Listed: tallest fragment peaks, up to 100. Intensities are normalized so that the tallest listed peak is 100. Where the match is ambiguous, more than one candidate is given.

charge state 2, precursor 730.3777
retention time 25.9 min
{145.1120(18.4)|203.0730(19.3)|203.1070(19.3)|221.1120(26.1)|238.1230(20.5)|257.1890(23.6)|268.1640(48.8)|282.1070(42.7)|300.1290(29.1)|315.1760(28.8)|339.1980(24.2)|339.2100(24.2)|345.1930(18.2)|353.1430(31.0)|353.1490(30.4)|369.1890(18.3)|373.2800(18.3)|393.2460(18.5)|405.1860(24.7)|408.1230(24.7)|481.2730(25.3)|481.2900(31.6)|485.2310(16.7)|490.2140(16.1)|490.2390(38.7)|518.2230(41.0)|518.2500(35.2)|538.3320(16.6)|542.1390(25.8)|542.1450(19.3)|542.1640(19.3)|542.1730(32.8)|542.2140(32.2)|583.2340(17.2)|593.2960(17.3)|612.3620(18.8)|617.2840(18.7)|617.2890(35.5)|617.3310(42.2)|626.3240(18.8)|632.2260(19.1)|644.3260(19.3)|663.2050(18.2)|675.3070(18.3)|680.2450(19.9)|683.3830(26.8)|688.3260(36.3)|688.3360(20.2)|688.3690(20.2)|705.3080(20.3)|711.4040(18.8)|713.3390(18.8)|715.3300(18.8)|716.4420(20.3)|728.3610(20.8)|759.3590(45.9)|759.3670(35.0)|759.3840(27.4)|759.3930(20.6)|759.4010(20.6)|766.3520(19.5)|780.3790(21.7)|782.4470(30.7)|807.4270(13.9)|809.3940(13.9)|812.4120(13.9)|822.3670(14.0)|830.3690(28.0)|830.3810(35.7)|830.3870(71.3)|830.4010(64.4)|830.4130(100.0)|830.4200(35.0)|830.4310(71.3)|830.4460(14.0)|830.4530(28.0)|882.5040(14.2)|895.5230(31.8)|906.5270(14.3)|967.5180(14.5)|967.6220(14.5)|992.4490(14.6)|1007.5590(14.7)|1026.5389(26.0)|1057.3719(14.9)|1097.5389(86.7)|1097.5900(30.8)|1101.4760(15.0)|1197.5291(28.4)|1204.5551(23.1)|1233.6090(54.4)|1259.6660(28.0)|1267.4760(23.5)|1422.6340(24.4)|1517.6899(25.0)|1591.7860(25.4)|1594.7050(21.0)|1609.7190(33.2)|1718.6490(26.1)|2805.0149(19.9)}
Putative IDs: {"DPSAFVAAAPVAAATT": 0.90}
Modified residues: none | Molecular formula: C65H102N16O22 | Calculated mass: 1458.7355 Da | Bonds covered: 6 of 15 | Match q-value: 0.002 | From protein: Large ribosomal subunit protein uL10 (RPLP0, P05388) | Location: 271-286 | Neutral mass: 1458.741 Da | Order taken from the database: D1-F5, P10-A14
Labelled peaks: 221.1120 is y2 | 518.2230 is b5 | 617.2890 is b6 | 688.3260 is b7 | 759.3670 is b8 | 830.4010 is b9 | 282.1070 is b3-H2O | 353.1430 is b4-H2O

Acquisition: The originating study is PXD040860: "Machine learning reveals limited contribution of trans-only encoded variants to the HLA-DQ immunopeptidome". The biological source of the sample is Homo sapiens. The sample: run type: fraction series; strain: IHW09090; material: HLA-homozygous B lymphoblastoid cells; medium: RPMI with 15% fetal bovine serum and sodium pyruvate; extract: HLA-DQ-bound peptides (SPVL3 antibody affinity eluate); fraction: RP-HPLC fraction 21. There was no protease digestion in this experiment. The mass spectrometer was TripleTOF 5600.